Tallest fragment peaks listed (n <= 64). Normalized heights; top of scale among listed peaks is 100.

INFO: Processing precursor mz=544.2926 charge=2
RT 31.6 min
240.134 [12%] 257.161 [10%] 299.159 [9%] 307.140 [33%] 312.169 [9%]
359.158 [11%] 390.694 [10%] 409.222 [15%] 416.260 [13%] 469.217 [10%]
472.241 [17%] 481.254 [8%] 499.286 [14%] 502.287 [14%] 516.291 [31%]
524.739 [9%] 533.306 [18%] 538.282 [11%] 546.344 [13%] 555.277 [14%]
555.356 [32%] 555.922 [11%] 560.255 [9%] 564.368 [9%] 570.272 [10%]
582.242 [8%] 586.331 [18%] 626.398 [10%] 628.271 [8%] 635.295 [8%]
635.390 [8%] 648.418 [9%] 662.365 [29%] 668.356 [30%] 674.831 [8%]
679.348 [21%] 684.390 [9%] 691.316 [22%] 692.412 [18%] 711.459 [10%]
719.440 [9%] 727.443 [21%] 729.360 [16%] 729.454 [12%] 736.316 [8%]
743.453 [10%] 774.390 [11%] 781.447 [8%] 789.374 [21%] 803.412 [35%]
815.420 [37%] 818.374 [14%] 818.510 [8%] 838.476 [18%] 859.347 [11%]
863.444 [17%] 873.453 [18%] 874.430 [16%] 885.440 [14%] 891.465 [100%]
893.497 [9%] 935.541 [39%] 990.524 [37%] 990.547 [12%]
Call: PVTQELIC(+57.02)K (confidence 0.98)
PTMs: carbamidomethylation on C8
Chemical formula: C47H82N12O15S
Error: -3.4 ppm
Share of listed intensity explained: 34%
Bonds covered: 6 of 8
Ion assignments:
240.134 [12%] [unknown] 257.161 [10%] [unknown] 299.159 [9%] [unknown] 307.140 [33%] [y(2)] 312.169 [9%] [unknown]
359.158 [11%] [int TQE] 390.694 [10%] [unknown] 409.222 [15%] [unknown] 416.260 [13%] [unknown] 469.217 [10%] [unknown]
472.241 [17%] [int TQEL] 481.254 [8%] [unknown] 499.286 [14%] [unknown] 502.287 [14%] [unknown] 516.291 [31%] [y(4)-NH3]
524.739 [9%] [unknown] 533.306 [18%] [y(4)] 538.282 [11%] [unknown] 546.344 [13%] [unknown] 555.277 [14%] [b(5)]
555.356 [32%] [unknown] 555.922 [11%] [unknown] 560.255 [9%] [unknown] 564.368 [9%] [unknown] 570.272 [10%] [unknown]
582.242 [8%] [unknown] 586.331 [18%] [unknown] 626.398 [10%] [unknown] 628.271 [8%] [unknown] 635.295 [8%] [unknown]
635.390 [8%] [unknown] 648.418 [9%] [unknown] 662.365 [29%] [y(5)] 668.356 [30%] [b(6)] 674.831 [8%] [unknown]
679.348 [21%] [unknown] 684.390 [9%] [unknown] 691.316 [22%] [unknown] 692.412 [18%] [unknown] 711.459 [10%] [unknown]
719.440 [9%] [unknown] 727.443 [21%] [unknown] 729.360 [16%] [unknown] 729.454 [12%] [unknown] 736.316 [8%] [unknown]
743.453 [10%] [unknown] 774.390 [11%] [unknown] 781.447 [8%] [b(7)] 789.374 [21%] [unknown] 803.412 [35%] [unknown]
815.420 [37%] [unknown] 818.374 [14%] [unknown] 818.510 [8%] [unknown] 838.476 [18%] [unknown] 859.347 [11%] [unknown]
863.444 [17%] [unknown] 873.453 [18%] [y(7)-H2O] 874.430 [16%] [y(7)-NH3] 885.440 [14%] [unknown] 891.465 [100%] [y(7)]
893.497 [9%] [unknown] 935.541 [39%] [unknown] 990.524 [37%] [y(8)] 990.547 [12%] [unknown]

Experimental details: Sample source (organism): Mus musculus. Recorded for this sample: material: bone marrow myeloma cells; treatment: immunoprecipitation with anti-YBX1 antibody; extract: YBX1 immunoprecipitate, in-gel trypsin digest. Proteins were digested with trypsin. Instrument used: Q Exactive HF. Fragmentation used: CID.